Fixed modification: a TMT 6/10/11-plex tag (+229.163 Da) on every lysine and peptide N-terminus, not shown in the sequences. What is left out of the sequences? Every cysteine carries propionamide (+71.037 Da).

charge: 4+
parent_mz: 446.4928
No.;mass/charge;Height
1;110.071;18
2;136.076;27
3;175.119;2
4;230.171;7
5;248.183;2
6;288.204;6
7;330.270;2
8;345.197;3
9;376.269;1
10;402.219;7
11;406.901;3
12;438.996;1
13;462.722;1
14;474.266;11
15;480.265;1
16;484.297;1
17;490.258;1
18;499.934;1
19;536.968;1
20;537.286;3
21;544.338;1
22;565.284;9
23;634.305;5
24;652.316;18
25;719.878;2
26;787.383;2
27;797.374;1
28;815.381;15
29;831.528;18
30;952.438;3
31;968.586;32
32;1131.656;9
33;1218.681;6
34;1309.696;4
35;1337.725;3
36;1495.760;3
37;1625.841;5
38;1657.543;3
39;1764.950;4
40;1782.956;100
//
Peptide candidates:
1. N[Deamidated]GYSYHKGELR (99%)
Calculated mass: 1781.9466 Da; Precursor error: -2.5 ppm; Share of listed intensity explained: 91%; Bond coverage: 9 of 10; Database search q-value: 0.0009; Source protein: Contactin-1 (Cntn1, P12960); Protein's organism: Mus musculus; Neutral mass: 1781.942 Da
Ion assignments: y1 = 175.119; y2 = 288.204; y4 = 474.266; y5 = 831.528; y6 = 968.586; y7 = 1131.656; y8 = 1218.681; y8(3+) = 406.901; y10(3+) = 480.265; b1 = 345.197; b2 = 402.219; b3 = 565.284; b4 = 652.316; b5 = 815.381; b6 = 952.438; b7 = 1309.696; b9 = 1495.760; b4-H2O = 634.305; b5-H2O = 797.374; a3 = 537.286; a5 = 787.383; p = 1782.956; imm H = 110.071; imm Y = 136.076; whole tag = 230.171

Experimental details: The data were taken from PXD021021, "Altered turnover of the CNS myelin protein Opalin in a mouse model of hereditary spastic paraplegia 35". Sampled organism(s): Mus musculus. Recorded for this sample: material: brain myelin; mixed conditions: wild type and FA2H knockout at 6, 13 and 17 months. The peptides result from digestion with trypsin. Measured on LTQ Orbitrap Velos. Fragments with a clear isotope pattern were recalculated as singly charged ions.